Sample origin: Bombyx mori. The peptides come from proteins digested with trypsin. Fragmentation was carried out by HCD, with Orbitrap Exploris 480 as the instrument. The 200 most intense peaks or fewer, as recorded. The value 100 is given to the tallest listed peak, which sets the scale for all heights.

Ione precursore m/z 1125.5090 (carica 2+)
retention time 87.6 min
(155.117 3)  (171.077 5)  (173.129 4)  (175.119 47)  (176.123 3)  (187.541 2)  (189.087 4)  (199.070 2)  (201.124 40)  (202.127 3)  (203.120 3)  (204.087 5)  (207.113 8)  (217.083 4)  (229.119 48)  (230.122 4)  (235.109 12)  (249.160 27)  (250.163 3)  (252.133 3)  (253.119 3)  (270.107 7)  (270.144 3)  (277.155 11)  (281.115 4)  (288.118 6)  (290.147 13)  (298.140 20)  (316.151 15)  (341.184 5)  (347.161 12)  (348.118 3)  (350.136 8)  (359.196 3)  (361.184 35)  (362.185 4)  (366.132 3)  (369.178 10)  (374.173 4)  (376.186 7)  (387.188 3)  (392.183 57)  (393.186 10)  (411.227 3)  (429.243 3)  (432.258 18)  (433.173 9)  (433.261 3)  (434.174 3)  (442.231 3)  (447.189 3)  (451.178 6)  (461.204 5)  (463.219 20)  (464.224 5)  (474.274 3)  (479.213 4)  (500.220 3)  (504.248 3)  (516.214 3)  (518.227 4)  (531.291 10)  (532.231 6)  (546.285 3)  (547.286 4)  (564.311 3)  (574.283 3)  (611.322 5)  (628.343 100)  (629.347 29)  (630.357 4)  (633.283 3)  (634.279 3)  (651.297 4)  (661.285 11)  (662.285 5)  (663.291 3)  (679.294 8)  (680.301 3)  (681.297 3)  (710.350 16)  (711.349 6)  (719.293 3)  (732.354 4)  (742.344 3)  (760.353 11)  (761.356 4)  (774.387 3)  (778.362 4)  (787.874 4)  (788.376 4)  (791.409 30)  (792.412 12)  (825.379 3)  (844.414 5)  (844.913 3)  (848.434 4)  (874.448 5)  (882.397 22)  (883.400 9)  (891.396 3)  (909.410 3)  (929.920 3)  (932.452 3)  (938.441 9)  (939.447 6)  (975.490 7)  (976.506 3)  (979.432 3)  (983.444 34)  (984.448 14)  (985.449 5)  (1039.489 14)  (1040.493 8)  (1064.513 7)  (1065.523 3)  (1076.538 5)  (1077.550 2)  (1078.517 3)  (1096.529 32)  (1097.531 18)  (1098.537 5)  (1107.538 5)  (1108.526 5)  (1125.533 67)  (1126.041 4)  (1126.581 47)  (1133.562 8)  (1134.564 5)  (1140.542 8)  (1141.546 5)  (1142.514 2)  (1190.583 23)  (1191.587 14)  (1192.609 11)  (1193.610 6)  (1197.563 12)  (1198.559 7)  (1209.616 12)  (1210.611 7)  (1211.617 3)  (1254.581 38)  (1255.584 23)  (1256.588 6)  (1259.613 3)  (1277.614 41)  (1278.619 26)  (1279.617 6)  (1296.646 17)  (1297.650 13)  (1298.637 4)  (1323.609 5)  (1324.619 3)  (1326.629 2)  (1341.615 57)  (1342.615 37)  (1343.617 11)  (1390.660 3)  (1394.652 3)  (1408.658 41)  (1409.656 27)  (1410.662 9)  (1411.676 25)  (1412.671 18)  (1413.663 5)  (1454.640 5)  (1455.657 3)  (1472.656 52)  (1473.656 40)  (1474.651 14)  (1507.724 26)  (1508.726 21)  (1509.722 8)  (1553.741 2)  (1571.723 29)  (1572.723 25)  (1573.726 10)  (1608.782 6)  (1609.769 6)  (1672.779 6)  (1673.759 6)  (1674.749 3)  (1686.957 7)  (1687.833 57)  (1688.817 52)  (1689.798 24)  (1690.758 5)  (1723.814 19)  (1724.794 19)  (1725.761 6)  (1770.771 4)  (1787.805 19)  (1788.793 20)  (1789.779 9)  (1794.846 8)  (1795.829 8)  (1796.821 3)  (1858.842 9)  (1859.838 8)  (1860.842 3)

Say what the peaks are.
y1 175.119, y2 290.147, y3 361.184, y4 474.274, y5 531.291, y6 628.343, y7 791.409, y8 938.441, y9 1039.489, y10 1140.542, y11 1197.563, y12 1254.581, y13 1341.615, y14 1472.656, y15 1571.723, y16 1672.779, y17 1787.805, y18 1858.842, y18++ 929.920, b2 229.119, b3 392.183, b4 463.219, b6 679.294, b7 778.362, b8 909.410, y6-NH3 611.322, y7-NH3 774.387, y8-CH4SO 874.448, y9-CH4SO 975.490, y10-CH4SO 1076.538, y11-CH4SO 1133.562, y12-CH4SO 1190.583, y13-CH4SO 1277.614, y13-H2O 1323.609, y14-CH4SO 1408.658, y14-H2O 1454.640, y15-CH4SO 1507.724, y16-CH4SO 1608.782, y17-NH3 1770.771, y18-CH4SO 1794.846, b3-H2O 374.173, b6-H2O 661.285, b7-H2O 760.353, b8-H2O 891.396, a2 201.124, a6 651.297, int N[Deamidated]T-CO 189.087, int N[Deamidated]T-H2O 199.070, int YA-CO 207.113, int N[Deamidated]T 217.083, int YA 235.109, int LY-CO 249.160, int AN[Deamidated]T-H2O 270.107, int LY 277.155, int AN[Deamidated]T 288.118, int N[Deamidated]TV-H2O 298.140, int N[Deamidated]TV 316.151, int YAN[Deamidated] 350.136, int AN[Deamidated]TV 387.188, int N[Deamidated]TVM 447.189, y1 13C 176.123, a2 13C 202.127, b2 13C 230.122, int LY-CO 13C 250.163, y3 13C 362.185, b3 13C 393.186, b4 13C 464.224, y6 13C 629.347, y6 13C2 630.357, b6-H2O 13C 662.285, b6-H2O 13C2 663.291, b6 13C 680.301, b7-H2O 13C 761.356, y7 13C 792.412, y8 13C 939.447, y9 13C 1040.493, y10-CH4SO 13C 1077.550, y11-CH4SO 13C 1134.564, y10 13C 1141.546, y12-CH4SO 13C 1191.587, y11 13C 1198.559, y12 13C 1255.584, y12 13C2 1256.588, y13-CH4SO 13C 1278.619, y13-CH4SO 13C2 1279.617, y13-H2O 13C 1324.619, y13 13C 1342.615, y13 13C2 1343.617, y14-CH4SO 13C 1409.656, y14-CH4SO 13C2 1410.662, y14 13C 1473.656, y14 13C2 1474.651, y15-CH4SO 13C 1508.726, y15-CH4SO 13C2 1509.722, y15 13C 1572.723, y15 13C2 1573.726, y17 13C 1788.793, y18 13C 1859.838, y18 13C2 1860.842

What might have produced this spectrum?
DLYAN[Deamidated]TVMSGGTTM[Oxidation]YPGIADR
Confidence: 0.98
Competing matches: none in contention

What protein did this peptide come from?
Actin, muscle-type A1 (P07836), residues 293 to 313.

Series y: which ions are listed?
y1, y2, y3, y4, y5, y6, y7, y8, y9, y10, y11, y12, y13, y14, y15, y16, y17 and y18.

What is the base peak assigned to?
m/z 628.343 is assigned as y6, that is, the last 6 residues (PGIADR), charge 1+.